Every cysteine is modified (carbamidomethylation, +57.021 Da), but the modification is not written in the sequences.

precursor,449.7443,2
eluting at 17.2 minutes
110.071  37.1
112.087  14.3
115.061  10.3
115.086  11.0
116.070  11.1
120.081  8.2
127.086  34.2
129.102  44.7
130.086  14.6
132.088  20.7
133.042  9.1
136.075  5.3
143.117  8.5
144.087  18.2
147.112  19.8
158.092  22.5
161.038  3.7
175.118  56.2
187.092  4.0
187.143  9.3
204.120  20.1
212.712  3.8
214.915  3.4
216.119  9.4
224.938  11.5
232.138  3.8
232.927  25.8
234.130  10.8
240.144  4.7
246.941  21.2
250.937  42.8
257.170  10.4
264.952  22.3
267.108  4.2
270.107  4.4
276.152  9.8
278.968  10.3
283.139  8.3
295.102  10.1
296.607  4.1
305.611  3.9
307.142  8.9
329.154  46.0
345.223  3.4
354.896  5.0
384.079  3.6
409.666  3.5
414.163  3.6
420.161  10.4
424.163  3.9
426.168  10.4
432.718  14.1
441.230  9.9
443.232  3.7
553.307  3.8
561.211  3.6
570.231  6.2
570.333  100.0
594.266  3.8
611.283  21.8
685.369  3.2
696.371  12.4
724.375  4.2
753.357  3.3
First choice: no confident match
Neutral mass: 897.474 Da

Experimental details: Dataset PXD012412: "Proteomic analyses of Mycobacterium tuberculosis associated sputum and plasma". Species in the dataset: Mycobacterium tuberculosis and Homo sapiens. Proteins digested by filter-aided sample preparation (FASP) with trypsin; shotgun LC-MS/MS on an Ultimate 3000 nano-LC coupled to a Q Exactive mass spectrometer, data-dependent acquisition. Experimental condition: extract: FASP tryptic digest. Enzymatic digestion was performed using trypsin. Fragment spectra were generated by HCD and measured on Q Exactive.